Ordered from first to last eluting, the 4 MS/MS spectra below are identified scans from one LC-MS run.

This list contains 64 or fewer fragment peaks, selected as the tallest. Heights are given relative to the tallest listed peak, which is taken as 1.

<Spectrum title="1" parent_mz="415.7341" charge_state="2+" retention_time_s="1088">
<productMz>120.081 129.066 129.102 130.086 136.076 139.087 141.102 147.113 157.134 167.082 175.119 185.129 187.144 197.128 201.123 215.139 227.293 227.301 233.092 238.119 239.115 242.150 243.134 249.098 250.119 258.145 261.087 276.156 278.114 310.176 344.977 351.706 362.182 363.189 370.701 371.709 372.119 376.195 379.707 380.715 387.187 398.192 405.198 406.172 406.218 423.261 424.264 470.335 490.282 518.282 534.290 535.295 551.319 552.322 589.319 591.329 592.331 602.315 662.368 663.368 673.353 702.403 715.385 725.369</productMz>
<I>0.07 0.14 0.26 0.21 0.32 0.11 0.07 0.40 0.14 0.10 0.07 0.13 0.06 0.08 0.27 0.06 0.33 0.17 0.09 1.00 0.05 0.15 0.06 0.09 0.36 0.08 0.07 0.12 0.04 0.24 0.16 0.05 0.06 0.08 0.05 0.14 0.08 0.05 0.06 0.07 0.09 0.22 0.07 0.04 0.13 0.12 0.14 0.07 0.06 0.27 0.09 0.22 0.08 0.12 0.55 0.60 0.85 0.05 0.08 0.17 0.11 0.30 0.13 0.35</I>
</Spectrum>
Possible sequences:
1. GALALEEK: 95%
Monoisotopic mass: 829.4545 Da | Mass error: -1.1 ppm | Share of listed intensity explained: 24%
Labelled peaks: y_5 = 589.319 | y_1 = 147.113 | y_6 = 702.403 | y_4 = 518.282 | y_1-H2O = 129.102 | y_1-NH3 = 130.086 | b_3 = 242.150 | b_2 = 129.066 | y_2 = 276.156 | y_3-H2O = 387.187 | y_2-H2O = 258.145 | y_3 = 405.198 | y_6 2+ = 351.706

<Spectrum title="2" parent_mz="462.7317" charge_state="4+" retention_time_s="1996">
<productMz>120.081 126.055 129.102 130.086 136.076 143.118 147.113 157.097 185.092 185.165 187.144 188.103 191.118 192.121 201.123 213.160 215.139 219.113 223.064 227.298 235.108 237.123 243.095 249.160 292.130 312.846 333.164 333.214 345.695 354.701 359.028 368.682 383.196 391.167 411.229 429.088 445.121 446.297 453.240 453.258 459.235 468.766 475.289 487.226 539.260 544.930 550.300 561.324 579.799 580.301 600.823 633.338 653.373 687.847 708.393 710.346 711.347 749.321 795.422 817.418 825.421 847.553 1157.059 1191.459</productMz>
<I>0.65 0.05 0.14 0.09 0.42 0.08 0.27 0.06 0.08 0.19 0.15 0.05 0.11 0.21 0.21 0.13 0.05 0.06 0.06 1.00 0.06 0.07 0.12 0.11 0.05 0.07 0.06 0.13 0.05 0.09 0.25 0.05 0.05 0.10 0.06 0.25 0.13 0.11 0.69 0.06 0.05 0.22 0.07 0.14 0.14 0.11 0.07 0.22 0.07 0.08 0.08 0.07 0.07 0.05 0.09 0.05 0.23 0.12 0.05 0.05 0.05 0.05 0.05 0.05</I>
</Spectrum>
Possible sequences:
1. RSNEFDYPSVGQLAHK: 90%
Monoisotopic mass: 1846.8962 Da | Mass error: +0.8 ppm | Share of listed intensity explained: 26%
Labelled peaks: imm F = 120.081 | imm Y = 136.076 | y_1 = 147.113 | y_9 2+ = 468.766 | y_1-H2O = 129.102 | b_4 = 487.226 | b_6 = 749.321 | y_1-NH3 = 130.086 | y_9 3+ = 312.846 | y_10 2+ = 550.300 | y_6 = 653.373
Likely also present: QSFDLSVK (2+, m/z 462.25): y_3 = 333.214 | y_4 = 446.297 | y_5 = 561.324 | y_6 = 708.393 | y_7 = 795.422

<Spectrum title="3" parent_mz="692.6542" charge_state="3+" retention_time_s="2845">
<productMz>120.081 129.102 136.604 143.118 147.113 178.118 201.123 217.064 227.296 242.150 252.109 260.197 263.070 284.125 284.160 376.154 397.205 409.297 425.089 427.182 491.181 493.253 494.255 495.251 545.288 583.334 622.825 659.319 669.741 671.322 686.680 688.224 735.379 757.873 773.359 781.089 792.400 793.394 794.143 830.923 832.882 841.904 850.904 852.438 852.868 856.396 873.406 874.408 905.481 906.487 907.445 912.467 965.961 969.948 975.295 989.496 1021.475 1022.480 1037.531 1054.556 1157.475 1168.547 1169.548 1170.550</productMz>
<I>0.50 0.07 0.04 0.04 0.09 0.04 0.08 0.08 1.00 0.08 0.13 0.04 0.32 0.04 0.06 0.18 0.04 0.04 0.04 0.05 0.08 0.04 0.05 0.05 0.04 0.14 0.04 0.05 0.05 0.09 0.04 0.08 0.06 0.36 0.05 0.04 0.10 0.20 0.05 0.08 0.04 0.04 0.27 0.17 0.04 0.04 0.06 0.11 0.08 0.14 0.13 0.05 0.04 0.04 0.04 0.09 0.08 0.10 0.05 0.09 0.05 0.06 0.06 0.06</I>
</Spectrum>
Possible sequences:
1. M(+15.99)DIDAPDVDVHGPDWHLK: 99%
Monoisotopic mass: 2074.9418 Da | Mass error: -0.5 ppm | Share of listed intensity explained: 37%
Labelled peaks: y_13 2+ = 757.873 | b_2 = 263.070 | y_15 2+ = 850.904 | y_14 2+ = 793.394 | b_3 = 376.154 | y_7 = 852.438 | y_4 = 583.334 | y_16 2+ = 907.445 | y_1 = 147.113 | parent-CH4SO 3+ = 671.322 | y_8 = 989.496 | b_4 = 491.181 | y_1-H2O = 129.102 | y_8 2+ = 495.251 | b_4-CH4SO = 427.182 | internal DAP = 284.125 | internal IDAP = 397.205 | y_2 = 260.197 | y_15-H2O 2+ = 841.904
Likely also present: NHLQLEGLFFTNGEHTSK (3+, m/z 691.34): b_2 = 252.109 | b_4 = 493.253 | b_6 = 735.379 | b_7 = 792.400 | y_8 = 873.406 | b_8 = 905.481

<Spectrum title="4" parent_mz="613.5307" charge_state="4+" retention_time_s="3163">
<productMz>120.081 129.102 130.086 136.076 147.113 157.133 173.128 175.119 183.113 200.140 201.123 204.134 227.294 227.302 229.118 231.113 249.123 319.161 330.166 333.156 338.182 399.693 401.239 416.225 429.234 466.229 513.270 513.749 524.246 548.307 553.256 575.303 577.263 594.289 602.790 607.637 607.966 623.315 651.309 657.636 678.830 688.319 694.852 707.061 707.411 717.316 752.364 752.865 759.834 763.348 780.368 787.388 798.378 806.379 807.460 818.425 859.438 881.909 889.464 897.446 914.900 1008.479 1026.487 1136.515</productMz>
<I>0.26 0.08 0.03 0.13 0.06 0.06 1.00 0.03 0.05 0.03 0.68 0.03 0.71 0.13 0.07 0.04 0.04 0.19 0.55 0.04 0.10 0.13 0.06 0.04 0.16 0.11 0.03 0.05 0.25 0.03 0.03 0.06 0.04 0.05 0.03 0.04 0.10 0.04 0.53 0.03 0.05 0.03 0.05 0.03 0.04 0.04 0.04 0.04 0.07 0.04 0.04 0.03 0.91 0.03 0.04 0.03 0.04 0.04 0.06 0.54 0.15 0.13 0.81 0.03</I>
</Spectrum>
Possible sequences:
1. YFHNQEEFLRFDSDVGEYR: 90%
Monoisotopic mass: 2450.0927 Da | Mass error: +0.4 ppm | Share of listed intensity explained: 12%
Labelled peaks: imm F = 120.081 | y_4 = 524.246 | b_14 2+ = 914.900 | imm Y = 136.076 | y_2 = 338.182 | y_11 2+ = 678.830 | y_12 2+ isotope = 752.865 | y_12 2+ = 752.364 | y_5 = 623.315 | y_18 3+ = 763.348 | y_1 = 175.119

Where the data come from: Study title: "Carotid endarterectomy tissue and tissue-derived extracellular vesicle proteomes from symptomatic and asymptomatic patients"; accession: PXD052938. Species of origin: Homo sapiens. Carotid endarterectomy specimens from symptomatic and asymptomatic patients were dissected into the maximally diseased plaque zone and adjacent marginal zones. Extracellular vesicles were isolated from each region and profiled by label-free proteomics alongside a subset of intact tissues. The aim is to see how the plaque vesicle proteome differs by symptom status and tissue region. Cleaved with trypsin. Measured on Orbitrap Exploris 480 (HCD).